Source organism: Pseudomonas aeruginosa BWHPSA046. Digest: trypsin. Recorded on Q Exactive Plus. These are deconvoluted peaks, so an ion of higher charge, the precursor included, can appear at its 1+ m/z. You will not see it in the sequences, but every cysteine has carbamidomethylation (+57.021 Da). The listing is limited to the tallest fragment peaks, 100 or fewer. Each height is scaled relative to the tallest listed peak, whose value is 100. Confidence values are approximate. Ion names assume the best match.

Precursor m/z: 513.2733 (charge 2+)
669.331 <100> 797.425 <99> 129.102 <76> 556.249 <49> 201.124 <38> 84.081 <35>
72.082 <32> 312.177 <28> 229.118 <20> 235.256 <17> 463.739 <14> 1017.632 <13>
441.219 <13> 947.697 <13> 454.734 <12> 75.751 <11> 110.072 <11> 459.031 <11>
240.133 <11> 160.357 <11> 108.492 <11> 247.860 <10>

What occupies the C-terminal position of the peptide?
R, arginine.

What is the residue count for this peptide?
The peptide has 8 residues.

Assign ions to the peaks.
312.177 -> y2+ +HR, 441.219 -> y3+ +E, 556.249 -> y4+ +D, 669.331 -> y5+ +L, 797.425 -> y6+ +K, 463.739 -> y7++ +E, 229.118 -> b2+ +VE, 454.734 -> y7-H2O++, 201.124 -> a2+, 72.082 -> imm. V, 84.081 -> imm. K-NH3, 110.072 -> imm. H

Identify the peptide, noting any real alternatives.
VEKLDEHR [confident, 99%]

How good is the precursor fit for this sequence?
Expected m/z 513.2724; deviation +1.8 ppm.

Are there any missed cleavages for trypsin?
1 missed: after K3.